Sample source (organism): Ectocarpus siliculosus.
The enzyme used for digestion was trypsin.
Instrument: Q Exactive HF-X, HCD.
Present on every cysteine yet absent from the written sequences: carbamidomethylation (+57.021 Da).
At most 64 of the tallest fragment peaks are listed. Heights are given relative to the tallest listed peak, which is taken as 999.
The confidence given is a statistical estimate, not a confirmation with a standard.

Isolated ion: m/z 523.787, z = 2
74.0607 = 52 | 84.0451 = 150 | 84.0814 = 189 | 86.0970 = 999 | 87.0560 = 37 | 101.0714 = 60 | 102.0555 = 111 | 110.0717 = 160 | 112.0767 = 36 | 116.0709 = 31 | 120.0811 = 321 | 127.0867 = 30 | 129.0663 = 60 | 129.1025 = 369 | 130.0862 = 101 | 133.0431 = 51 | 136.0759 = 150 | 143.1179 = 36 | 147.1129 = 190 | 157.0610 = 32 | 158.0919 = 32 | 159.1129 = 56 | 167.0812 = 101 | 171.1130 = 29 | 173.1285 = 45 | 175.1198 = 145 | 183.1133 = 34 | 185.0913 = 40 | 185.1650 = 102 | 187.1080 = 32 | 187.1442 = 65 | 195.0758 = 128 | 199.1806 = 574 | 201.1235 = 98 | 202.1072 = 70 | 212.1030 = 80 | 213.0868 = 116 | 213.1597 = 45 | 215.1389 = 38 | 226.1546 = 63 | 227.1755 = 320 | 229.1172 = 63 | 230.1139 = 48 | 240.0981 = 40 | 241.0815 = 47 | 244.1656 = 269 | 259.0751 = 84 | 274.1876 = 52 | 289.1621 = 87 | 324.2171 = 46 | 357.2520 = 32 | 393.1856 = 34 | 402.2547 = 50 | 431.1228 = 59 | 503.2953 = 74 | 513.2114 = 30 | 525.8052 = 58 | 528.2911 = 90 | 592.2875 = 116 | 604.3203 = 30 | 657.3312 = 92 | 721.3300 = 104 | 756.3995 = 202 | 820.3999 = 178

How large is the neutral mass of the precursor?
Neutral mass: 1045.559 Da; formula: (m/z − 1.00728) × 2.

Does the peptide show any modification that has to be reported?
Yes, the peptide bears oxidation on M8.

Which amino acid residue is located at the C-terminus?
R, arginine.

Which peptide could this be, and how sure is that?
1) IIVEGVNM[Oxidation]R: 0.99

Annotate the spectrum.
175.1198 is y1, 592.2875 is y5, 721.3300 is y6, 820.3999 is y7, 227.1755 is b2, 158.0919 is y1-NH3, 528.2911 is y5-CH4SO, 657.3312 is y6-CH4SO, 756.3995 is y7-CH4SO, 199.1806 is a2, 84.0451 is E-H2O immonium, 86.0970 is L/I immonium, 87.0560 is N immonium, 102.0555 is E immonium

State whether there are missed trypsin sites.
No missed sites.

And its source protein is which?
Large ribosomal subunit protein uL24 C-terminal domain-containing protein (Esi_0357_0010, D7FZ79), residues 69 to 77.

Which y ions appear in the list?
y1, y5, y6 and y7.